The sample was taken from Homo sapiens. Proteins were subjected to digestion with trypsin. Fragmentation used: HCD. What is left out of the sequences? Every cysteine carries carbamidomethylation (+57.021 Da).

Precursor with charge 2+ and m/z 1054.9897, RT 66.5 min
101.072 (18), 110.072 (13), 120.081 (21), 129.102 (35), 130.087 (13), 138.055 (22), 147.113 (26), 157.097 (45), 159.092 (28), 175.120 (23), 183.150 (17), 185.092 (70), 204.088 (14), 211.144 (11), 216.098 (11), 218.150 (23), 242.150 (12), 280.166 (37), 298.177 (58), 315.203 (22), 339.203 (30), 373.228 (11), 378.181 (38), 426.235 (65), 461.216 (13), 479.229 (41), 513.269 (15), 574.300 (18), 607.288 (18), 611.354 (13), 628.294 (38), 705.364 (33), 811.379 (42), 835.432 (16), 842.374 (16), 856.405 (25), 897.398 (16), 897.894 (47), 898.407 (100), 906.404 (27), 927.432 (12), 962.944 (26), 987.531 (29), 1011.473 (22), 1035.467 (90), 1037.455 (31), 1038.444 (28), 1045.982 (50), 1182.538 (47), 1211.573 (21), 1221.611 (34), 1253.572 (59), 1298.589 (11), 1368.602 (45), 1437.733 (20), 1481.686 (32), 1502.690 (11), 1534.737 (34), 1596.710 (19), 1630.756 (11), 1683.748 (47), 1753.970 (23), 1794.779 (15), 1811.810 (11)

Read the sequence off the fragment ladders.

Since the precursor at m/z 1054.9897 has charge 2+, its neutral mass is 2107.965 Da.

From a start of water plus a proton (19.018), the y ions read from the C-terminal end:
y1 147.113: +128.095 = K
y2 218.150: +71.037 = A
y3 378.181: +160.031 = C(+57.02)
y4 479.229: +101.048 = T
y5 607.288: +128.059 = Q
y7 811.379: +204.091 = a gap consistent with F + G
y8 898.407: +87.028 = S
y9 1035.467: +137.060 = H
y10 1182.538: +147.071 = F
y11 1253.572: +71.034 = A
y12 1368.602: +115.030 = D
y13 1481.686: +113.084 = L/I
y14 1596.710: +115.024 = D
y15 1683.748: +87.038 = S
y16 1811.810: +128.062 = Q
Remaining mass between the last y ion and MH+: 297.16 = a gap (residues unknown)

In the b series, reading runs from the N-terminus and begins at a proton (1.007):
b2 185.092: +184.085 = a gap consistent with P + S
b3 298.177: +113.085 = L/I
b4 426.235: +128.058 = Q
b5 513.269: +87.034 = S
b6 628.294: +115.025 = D
b8 856.405: +228.111 = a gap consistent with D + L/I, or E + V, or M + P
b(n) 1211.573: +355.168 = a gap (residues unknown)
b(n) 1502.690: +291.117 = a gap consistent with Q + Y
b(n) 1630.756: +128.066 = Q

Sequence with mass gaps: [184.085 Da]LQSDLDAFHS[204.091 Da]QTCAK. Read L as L or I.

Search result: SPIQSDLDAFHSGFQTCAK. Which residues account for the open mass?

184.085 Da is SP, whose residues add up to 184.085.
204.091 Da is GF, whose residues add up to 204.090.
Whole peptide: calculated 2107.963 Da, measured 2107.965.

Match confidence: 99%
Fragment annotation: Imm-Q at 101.072 | Imm-H at 110.072 | Imm-F at 120.081 | y1-H2O at 129.102 | y1-NH3 at 130.087 | y1 at 147.113 | a2 at 157.097 | PI-CO internal at 183.150 | b2 at 185.092 | PI internal at 211.144 | QS internal at 216.098 | y2 at 218.150 | IQ internal at 242.150 | b3-H2O at 280.166 | b3 at 298.177 | PIQ internal at 339.203 | y3 at 378.181 | b4 at 426.235 | y4-H2O at 461.216 | y4 at 479.229 | b5 at 513.269 | y5 at 607.288 | b6 at 628.294 | y7 at 811.379 | y15++ at 842.374 | b8 at 856.405 | y16-H2O++ at 897.398 | y16-NH3++ at 897.894 | y8 at 898.407 | y16++ at 906.404 | y17++ at 962.944 | y18++ at 1011.473 | y9 at 1035.467 | prec-H2O++ at 1045.982 | y10 at 1182.538 | b11 at 1211.573 | y11 at 1253.572 | y12 at 1368.602 | y13 at 1481.686 | b14 at 1502.690 | y14 at 1596.710 | b15 at 1630.756 | y15 at 1683.748 | y16-NH3 at 1794.779 | y16 at 1811.810